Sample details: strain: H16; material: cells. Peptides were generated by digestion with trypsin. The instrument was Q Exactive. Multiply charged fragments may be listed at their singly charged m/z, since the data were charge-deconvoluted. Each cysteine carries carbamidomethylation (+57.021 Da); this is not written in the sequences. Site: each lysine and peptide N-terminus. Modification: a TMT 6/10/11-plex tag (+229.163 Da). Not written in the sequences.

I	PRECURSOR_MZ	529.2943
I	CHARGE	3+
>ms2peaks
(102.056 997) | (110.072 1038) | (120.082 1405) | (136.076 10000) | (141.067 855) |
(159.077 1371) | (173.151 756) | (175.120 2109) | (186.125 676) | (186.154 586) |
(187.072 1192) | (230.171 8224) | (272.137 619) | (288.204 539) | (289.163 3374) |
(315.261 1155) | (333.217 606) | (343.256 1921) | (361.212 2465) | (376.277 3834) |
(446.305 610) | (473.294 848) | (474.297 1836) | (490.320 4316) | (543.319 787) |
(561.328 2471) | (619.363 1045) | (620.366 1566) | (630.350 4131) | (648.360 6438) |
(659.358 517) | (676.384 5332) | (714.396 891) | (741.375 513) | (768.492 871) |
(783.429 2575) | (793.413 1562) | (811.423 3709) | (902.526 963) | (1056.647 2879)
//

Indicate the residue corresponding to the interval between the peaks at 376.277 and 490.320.
The interval measures 114.043 and matches asparagine (N), residue mass 114.043.

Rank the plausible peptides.
MISSYVGENK (confidence 0.99)

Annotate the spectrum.
y1	376.277
y2	490.320
y3	619.363
y4	676.384
b1	361.212
b2	474.297
b3	561.328
b4	648.360
b5	811.423
y2-NH3	473.294
y4-NH3	659.358
b3-H2O	543.319
b4-H2O	630.350
b5-H2O	793.413
a1	333.217
a2	446.305
a4	620.366
a5	783.429
int GE-CO	159.077
int GE	187.072
imm. E	102.056
imm. Y	136.076
cleaved tag	230.171

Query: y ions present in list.
y1, y2, y3 and y4.

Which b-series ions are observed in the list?
b1, b2, b3, b4 and b5.